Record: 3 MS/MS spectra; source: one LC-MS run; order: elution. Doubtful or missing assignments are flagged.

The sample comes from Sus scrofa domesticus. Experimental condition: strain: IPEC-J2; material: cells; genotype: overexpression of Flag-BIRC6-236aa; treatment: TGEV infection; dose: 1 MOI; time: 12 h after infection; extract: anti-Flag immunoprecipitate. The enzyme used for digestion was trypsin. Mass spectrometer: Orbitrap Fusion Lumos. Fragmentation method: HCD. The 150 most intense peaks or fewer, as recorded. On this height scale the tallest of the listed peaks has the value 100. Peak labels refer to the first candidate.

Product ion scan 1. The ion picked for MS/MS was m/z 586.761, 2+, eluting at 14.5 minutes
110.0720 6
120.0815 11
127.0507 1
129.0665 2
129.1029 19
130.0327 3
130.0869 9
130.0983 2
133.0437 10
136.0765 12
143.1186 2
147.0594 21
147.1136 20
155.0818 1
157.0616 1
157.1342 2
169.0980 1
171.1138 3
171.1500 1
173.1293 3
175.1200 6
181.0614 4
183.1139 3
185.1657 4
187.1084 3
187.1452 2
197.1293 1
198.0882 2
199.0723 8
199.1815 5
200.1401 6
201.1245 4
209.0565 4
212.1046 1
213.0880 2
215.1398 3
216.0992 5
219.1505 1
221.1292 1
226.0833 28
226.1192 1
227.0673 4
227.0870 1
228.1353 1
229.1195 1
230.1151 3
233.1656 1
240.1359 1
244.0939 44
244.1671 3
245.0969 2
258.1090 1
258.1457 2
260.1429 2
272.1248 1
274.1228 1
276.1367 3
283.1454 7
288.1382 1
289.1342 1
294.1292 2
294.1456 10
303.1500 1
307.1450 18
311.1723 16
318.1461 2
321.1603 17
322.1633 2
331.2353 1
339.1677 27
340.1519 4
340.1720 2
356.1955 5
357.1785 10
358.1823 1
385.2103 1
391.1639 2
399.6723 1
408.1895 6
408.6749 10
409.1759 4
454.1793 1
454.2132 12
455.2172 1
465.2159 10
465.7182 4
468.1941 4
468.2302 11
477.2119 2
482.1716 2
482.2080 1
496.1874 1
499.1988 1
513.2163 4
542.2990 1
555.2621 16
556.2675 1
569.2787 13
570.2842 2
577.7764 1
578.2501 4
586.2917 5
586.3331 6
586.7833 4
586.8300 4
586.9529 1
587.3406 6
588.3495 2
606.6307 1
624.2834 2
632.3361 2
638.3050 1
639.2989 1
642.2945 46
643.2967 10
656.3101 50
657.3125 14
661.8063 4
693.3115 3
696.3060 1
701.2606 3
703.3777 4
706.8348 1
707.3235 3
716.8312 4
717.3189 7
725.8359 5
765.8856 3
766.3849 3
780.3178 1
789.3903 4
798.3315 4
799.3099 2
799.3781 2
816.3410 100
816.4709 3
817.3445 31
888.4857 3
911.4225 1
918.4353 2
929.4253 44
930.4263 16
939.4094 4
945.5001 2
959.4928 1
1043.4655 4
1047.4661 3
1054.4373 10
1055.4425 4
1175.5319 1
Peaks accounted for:
| m/z | ion |
|---|---|
| 147.1136 | y(1) |
| 307.1450 | y(2) |
| 454.2132 | y(3) |
| 555.2621 | y(4) |
| 642.2945 | y(5) |
| 816.3410 | y(6) |
| 408.6749 | y(6)^2 |
| 929.4253 | y(7) |
| 465.2159 | y(7)^2 |
| 1043.4655 | y(8) |
| 244.0939 | b(2) |
| 357.1785 | b(3) |
| 129.1029 | y(1)-H2O |
| 130.0869 | y(1)-NH3 |
| 289.1342 | y(2)-H2O |
| 624.2834 | y(5)-H2O |
| 798.3315 | y(6)-H2O |
| 799.3099 | y(6)-NH3 |
| 399.6723 | y(6)-H2O^2 |
| 911.4225 | y(7)-H2O |
| 226.0833 | b(2)-H2O |
| 227.0673 | b(2)-NH3 |
| 339.1677 | b(3)-H2O |
| 340.1519 | b(3)-NH3 |
| 513.2163 | b(4)-H2O |
| 216.0992 | a(2) |
| 578.2501 | parent-NH3^2 |
| 200.1401 | NL-CO internal |
| 228.1353 | NL internal |
| 260.1429 | LC(pam)-CO internal |
| 288.1382 | LC(pam) internal |
| 496.1874 | STFC(cam) internal |
| 120.0815 | F immonium |
| 133.0437 | C(cam) immonium |
| 227.0870 | b(2)-H2O+i |
| 245.0969 | b(2)+i |
| 340.1720 | b(3)-H2O+i |
| 358.1823 | b(3)+i |
| 409.1759 | y(6)^2+i |
| 455.2172 | y(3)+i |
| 465.7182 | y(7)^2+i |
| 556.2675 | y(4)+i |
| 643.2967 | y(5)+i |
| 817.3445 | y(6)+i |
| 930.4263 | y(7)+i |
Proposed sequence: ENLC(pam)STFC(cam)K (probable, 90%)
Calculated mass: 1171.5002 Da
Explained intensity: 57%
From protein: Alpha-S2-casein (CSN1S2, P02663)
Residues: 48-56

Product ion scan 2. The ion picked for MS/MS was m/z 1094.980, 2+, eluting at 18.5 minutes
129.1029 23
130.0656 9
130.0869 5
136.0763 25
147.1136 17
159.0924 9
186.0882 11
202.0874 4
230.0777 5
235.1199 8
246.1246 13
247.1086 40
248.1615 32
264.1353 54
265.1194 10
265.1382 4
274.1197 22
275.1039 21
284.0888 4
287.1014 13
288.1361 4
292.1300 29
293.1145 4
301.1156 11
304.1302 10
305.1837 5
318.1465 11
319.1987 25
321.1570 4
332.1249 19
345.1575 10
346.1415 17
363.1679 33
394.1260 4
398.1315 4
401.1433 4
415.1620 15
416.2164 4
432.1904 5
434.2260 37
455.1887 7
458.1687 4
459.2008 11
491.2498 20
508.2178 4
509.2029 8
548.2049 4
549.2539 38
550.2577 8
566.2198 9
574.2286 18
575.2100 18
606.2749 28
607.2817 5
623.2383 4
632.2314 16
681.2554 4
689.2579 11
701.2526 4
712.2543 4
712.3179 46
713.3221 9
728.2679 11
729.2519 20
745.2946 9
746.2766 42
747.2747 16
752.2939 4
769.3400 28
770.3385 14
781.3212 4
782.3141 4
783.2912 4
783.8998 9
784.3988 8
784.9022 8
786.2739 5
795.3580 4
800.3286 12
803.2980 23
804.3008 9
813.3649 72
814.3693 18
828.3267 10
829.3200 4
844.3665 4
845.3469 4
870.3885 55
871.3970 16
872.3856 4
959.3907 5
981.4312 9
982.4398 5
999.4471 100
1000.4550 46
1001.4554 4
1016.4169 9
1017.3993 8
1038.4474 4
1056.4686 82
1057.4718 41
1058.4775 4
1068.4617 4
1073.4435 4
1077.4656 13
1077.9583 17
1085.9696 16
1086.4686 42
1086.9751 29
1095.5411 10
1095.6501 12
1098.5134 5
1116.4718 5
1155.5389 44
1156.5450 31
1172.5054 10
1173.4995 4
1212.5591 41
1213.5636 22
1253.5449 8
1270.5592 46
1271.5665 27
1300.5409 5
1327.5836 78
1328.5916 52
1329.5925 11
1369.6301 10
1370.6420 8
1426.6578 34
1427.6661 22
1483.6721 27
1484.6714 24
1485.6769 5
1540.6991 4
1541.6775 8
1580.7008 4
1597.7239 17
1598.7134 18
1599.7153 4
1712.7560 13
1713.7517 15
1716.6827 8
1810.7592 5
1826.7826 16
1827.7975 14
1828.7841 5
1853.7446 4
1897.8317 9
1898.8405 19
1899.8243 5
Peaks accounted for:
| m/z | ion |
|---|---|
| 147.1136 | y(1) |
| 248.1615 | y(2) |
| 319.1987 | y(3) |
| 434.2260 | y(4) |
| 549.2539 | y(5) |
| 712.3179 | y(6) |
| 813.3649 | y(7) |
| 999.4471 | y(8) |
| 1098.5134 | y(9) |
| 1155.5389 | y(10) |
| 1327.5836 | y(11) |
| 1426.6578 | y(12) |
| 1483.6721 | y(13) |
| 1597.7239 | y(14) |
| 1712.7560 | y(15) |
| 1826.7826 | y(16) |
| 1897.8317 | y(17) |
| 292.1300 | b(2) |
| 363.1679 | b(3) |
| 129.1029 | y(1)-H2O |
| 130.0869 | y(1)-NH3 |
| 416.2164 | y(4)-H2O |
| 795.3580 | y(7)-H2O |
| 981.4312 | y(8)-H2O |
| 1580.7008 | y(14)-NH3 |
| 274.1197 | b(2)-H2O |
| 275.1039 | b(2)-NH3 |
| 345.1575 | b(3)-H2O |
| 346.1415 | b(3)-NH3 |
| 459.2008 | b(4)-H2O |
| 574.2286 | b(5)-H2O |
| 575.2100 | b(5)-NH3 |
| 689.2579 | b(6)-NH3 |
| 745.2946 | b(7)-H2O |
| 746.2766 | b(7)-NH3 |
| 844.3665 | b(8)-H2O |
| 845.3469 | b(8)-NH3 |
| 1016.4169 | b(9)-H2O |
| 1017.3993 | b(9)-NH3 |
| 1172.5054 | b(11)-H2O |
| 1853.7446 | b(16)-NH3 |
| 264.1353 | a(2) |
| 1085.9696 | parent-H2O^2 |
| 1086.4686 | parent-NH3^2 |
| 186.0882 | AN internal |
| 230.0777 | ND internal |
| 247.1086 | TY-H2O internal |
| 265.1194 | TY internal |
| 287.1014 | DNG internal |
| 288.1361 | WT internal |
| 301.1156 | AND internal |
| 394.1260 | YDD internal |
| 401.1433 | NDNG internal |
| 415.1620 | ANDN internal |
| 136.0763 | Y immonium |
| 159.0924 | W immonium |
| 265.1382 | a(2)+i |
| 550.2577 | y(5)+i |
| 713.3221 | y(6)+i |
| 747.2747 | b(7)-NH3+i |
| 814.3693 | y(7)+i |
| 982.4398 | y(8)-H2O+i |
| 1000.4550 | y(8)+i |
| 1001.4554 | y(8)+2i |
| 1086.9751 | parent-NH3^2+i |
| 1156.5450 | y(10)+i |
| 1173.4995 | b(11)-H2O+i |
| 1328.5916 | y(11)+i |
| 1329.5925 | y(11)+2i |
| 1427.6661 | y(12)+i |
| 1484.6714 | y(13)+i |
| 1485.6769 | y(13)+2i |
| 1713.7517 | y(15)+i |
| 1827.7975 | y(16)+i |
| 1898.8405 | y(17)+i |
Proposed sequence: QYANDNGVD(cam)GVWTYDDATK (favoured, 65%)

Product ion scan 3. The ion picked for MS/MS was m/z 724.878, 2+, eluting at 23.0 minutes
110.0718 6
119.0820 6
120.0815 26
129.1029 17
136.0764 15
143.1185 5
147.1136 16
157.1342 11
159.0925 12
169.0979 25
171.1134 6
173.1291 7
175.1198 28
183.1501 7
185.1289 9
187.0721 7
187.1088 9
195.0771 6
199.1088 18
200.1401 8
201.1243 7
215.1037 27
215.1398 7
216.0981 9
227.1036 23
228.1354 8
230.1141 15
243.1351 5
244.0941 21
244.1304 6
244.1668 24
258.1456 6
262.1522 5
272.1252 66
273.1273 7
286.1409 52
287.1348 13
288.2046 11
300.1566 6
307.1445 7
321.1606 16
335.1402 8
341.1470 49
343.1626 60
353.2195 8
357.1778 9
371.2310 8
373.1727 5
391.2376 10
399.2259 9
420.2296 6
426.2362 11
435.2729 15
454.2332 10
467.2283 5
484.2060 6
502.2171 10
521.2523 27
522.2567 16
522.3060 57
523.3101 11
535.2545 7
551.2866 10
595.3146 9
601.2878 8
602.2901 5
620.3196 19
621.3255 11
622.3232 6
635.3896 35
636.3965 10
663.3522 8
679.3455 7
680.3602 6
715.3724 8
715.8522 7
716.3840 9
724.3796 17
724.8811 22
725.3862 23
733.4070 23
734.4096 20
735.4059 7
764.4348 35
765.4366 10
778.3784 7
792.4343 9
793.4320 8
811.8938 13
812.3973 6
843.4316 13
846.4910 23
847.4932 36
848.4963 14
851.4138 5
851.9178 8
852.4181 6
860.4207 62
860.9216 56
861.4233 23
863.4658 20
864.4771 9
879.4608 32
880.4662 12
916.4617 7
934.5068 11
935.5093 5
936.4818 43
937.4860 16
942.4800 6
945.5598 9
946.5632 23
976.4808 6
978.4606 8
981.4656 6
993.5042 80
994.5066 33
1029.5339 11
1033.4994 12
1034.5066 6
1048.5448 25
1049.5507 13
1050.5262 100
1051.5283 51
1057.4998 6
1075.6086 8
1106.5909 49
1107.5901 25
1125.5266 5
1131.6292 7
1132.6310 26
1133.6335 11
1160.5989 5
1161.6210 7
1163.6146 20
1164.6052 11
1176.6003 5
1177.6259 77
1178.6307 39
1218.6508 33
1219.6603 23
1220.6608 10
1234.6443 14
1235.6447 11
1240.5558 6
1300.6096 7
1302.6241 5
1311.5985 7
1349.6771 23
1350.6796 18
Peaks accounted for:
| m/z | ion |
|---|---|
| 175.1198 | y(1) |
| 288.2046 | y(2) |
| 435.2729 | y(3) |
| 522.3060 | y(4) |
| 635.3896 | y(5) |
| 764.4348 | y(6) |
| 936.4818 | y(7) |
| 1050.5262 | y(8) |
| 1163.6146 | y(9) |
| 1234.6443 | y(10) |
| 1349.6771 | y(11) |
| 215.1037 | b(2) |
| 286.1409 | b(3) |
| 399.2259 | b(4) |
| 1033.4994 | y(8)-NH3 |
| 187.1088 | a(2) |
| 258.1456 | a(3) |
| 371.2310 | a(4) |
| 724.8811 | parent^2 |
| 300.1566 | DAL internal |
| 502.2171 | D(cam)EIS internal |
| 120.0815 | F immonium |
| 523.3101 | y(4)+i |
| 636.3965 | y(5)+i |
| 725.3862 | parent^2+i |
| 765.4366 | y(6)+i |
| 937.4860 | y(7)+i |
| 1034.5066 | y(8)-NH3+i |
| 1051.5283 | y(8)+i |
| 1235.6447 | y(10)+i |
| 1350.6796 | y(11)+i |
Proposed sequence: VDALND(cam)EISFLR (favoured, 70%)